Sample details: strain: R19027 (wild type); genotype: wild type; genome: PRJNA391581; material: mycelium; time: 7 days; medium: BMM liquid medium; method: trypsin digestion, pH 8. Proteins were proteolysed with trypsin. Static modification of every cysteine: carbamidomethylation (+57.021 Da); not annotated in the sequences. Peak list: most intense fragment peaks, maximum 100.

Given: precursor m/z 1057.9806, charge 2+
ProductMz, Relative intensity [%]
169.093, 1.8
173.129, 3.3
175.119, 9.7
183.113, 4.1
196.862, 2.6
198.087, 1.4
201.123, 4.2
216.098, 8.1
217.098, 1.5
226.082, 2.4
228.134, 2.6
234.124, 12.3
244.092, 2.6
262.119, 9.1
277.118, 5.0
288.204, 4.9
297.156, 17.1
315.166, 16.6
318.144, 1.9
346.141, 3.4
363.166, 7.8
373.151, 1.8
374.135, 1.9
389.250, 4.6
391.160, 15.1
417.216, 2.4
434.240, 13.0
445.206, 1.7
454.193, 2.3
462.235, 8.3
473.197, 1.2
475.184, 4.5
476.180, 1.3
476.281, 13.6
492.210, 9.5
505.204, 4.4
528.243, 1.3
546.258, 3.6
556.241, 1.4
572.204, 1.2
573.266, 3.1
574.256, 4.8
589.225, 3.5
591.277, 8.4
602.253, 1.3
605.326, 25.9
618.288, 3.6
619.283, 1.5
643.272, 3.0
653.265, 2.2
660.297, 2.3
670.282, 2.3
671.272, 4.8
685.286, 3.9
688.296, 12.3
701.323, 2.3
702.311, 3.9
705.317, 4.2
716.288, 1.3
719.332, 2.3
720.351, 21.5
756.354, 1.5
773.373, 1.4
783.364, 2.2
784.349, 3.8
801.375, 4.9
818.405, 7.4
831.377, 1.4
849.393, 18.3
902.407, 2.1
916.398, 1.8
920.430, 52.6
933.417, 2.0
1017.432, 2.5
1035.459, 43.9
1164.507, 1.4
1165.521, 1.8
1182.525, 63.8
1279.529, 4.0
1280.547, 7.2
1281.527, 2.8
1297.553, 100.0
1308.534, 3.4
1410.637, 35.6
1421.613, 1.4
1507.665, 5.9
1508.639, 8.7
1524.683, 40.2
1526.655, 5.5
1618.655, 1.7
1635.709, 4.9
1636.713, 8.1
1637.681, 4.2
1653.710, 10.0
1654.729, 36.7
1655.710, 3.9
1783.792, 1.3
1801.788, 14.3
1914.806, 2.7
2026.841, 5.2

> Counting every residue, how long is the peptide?
Peptide length = 18 residues.

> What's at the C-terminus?
Arginine, written R.

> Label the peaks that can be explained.
m/z 173.129: a2+
m/z 175.119: y1+
m/z 183.113: b2-H2O+
m/z 198.087: internal-TN-H2O
m/z 201.123: b2+
m/z 216.098: internal-TN
m/z 226.082: internal-EN-H2O
m/z 228.134: internal-NL
m/z 234.124: internal-NF-CO
m/z 244.092: internal-EN
m/z 262.119: internal-NF
m/z 277.118: internal-FE
m/z 288.204: y2+
m/z 297.156: b3-H2O+
m/z 315.166: b3+
m/z 363.166: internal-TNF
m/z 373.151: internal-NFE-H2O
m/z 389.250: y3+
m/z 391.160: internal-NFE
m/z 434.240: a4+
m/z 445.206: b4-NH3+
m/z 462.235: b4+
m/z 476.281: y4+
m/z 492.210: internal-TNFE
m/z 505.204: internal-NFEN
m/z 573.266: b5-H2O+
m/z 574.256: b5-NH3+
m/z 591.277: b5+
m/z 605.326: y5+
m/z 688.296: b6-NH3+
m/z 705.317: b6+
m/z 720.351: y6+
m/z 801.375: b7-NH3+
m/z 818.405: b7+
m/z 831.377: y7-H2O+
m/z 849.393: y7+
m/z 916.398: b8-NH3+
m/z 920.430: y8+
m/z 1035.459: y9+
m/z 1164.507: y10-H2O+
m/z 1182.525: y10+
m/z 1297.553: y11+
m/z 1410.637: y12+
m/z 1507.665: y13-NH3+
m/z 1524.683: y13+
m/z 1635.709: y14-H2O+
m/z 1636.713: y14-H2O+ isotope
m/z 1653.710: y14+

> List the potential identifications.
VTNFENLDFDAEDESTLR
Estimated confidence: confident
Alternative assignments: nothing close